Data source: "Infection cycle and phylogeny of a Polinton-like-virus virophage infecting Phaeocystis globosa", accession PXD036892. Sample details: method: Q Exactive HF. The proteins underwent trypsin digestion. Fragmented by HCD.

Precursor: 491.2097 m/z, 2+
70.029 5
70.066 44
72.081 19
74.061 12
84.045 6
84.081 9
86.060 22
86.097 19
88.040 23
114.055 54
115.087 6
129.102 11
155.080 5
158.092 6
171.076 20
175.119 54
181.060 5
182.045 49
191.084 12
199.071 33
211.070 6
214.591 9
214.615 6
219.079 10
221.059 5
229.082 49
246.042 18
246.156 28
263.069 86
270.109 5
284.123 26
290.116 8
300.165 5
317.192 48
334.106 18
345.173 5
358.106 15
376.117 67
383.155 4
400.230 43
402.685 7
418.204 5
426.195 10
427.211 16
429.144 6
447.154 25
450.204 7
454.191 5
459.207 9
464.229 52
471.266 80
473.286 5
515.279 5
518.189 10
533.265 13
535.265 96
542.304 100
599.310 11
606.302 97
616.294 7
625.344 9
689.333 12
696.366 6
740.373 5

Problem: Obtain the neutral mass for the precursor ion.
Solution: Neutral mass = 2 × (m/z − 1.00728) = 980.405 Da.

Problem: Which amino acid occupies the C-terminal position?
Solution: Arginine [R].

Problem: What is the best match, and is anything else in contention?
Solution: [+42.0106]-ADM[+15.9949]AAM[+15.9949]AAR - very high

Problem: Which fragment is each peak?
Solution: y_1 175.119, y_2 246.156, y_3 317.192, y_4 464.229, y_5 535.265, y_6 606.302, b_1 114.055, b_2 229.082, b_3 376.117, b_4 447.154, b_5 518.189, y_1-NH3 158.092, y_3-NH3 300.165, y_4-CH4SO 400.230, y_5-CH4SO 471.266, y_6-CH4SO 542.304, b_2-H2O 211.070, b_3-H2O 358.106, b_4-CH4SO 383.155, b_4-H2O 429.144, b_5-CH4SO 454.191, a_1 86.060, precursor-CH4SO²⁺ 459.207, internal M[+15.9949]A-CO 191.084, internal M[+15.9949]A 219.079, internal DM[+15.9949] 263.069, internal M[+15.9949]AA 290.116, internal DM[+15.9949]A 334.106, Imm-D 88.040

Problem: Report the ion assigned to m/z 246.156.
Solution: The peak at m/z 246.156 comes from y_2, that is, the last 2 residues (AR), charge 1+.

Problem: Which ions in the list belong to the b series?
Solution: b1, b2, b3, b4 and b5.

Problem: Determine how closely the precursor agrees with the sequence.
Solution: m/z calculated: 491.2101. Resulting error: -0.7 ppm.

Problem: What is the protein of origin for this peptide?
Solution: Plasma membrane ATPase (PANT1444_LOCUS19068, A0A7S0I0Q1, Phaeocystis antarctica), residues 2 to 10.